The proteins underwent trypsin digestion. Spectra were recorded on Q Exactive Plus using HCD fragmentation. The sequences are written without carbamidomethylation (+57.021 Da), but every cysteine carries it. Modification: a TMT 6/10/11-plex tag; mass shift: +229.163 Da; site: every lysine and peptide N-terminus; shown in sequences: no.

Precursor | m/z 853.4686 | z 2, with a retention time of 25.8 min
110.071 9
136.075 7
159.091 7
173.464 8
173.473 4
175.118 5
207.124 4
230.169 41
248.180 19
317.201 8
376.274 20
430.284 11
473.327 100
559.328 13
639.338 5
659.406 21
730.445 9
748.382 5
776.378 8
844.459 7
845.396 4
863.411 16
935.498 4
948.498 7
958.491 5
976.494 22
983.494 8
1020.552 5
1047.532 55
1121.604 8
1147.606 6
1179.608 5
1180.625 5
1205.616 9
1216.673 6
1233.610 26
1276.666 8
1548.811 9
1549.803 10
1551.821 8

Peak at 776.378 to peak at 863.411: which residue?
Subtraction gives 87.033, which matches the residue mass of serine (S) (87.032).

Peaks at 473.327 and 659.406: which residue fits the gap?
Gap of 186.079 observed, consistent with residue mass 186.079 for tryptophan (W).

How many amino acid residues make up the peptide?
Number of residues: 11.

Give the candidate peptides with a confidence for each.
SLEGCSLAWPK
Conf.: 0.99

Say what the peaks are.
m/z 159.091: immonium W
m/z 230.169: intact tag
m/z 317.201: b1
m/z 376.274: y1
m/z 430.284: b2
m/z 473.327: y2
m/z 559.328: b3
m/z 659.406: y3
m/z 730.445: y4
m/z 748.382: a5
m/z 776.378: b5
m/z 844.459: precursor-H2O^2+
m/z 845.396: b6-H2O
m/z 863.411: b6
m/z 948.498: a7
m/z 958.491: b7-H2O
m/z 976.494: b7
m/z 1047.532: b8
m/z 1147.606: y8
m/z 1205.616: a9
m/z 1233.610: b9

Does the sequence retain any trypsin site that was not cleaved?
Missed sites: 0.

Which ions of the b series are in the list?
b1, b2, b3, b5, b6, b7, b8 and b9.

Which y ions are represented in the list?
y1, y2, y3, y4 and y8.

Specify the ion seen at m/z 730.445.
m/z 730.445: y4, the last 4 residues (AWPK), charge 1+.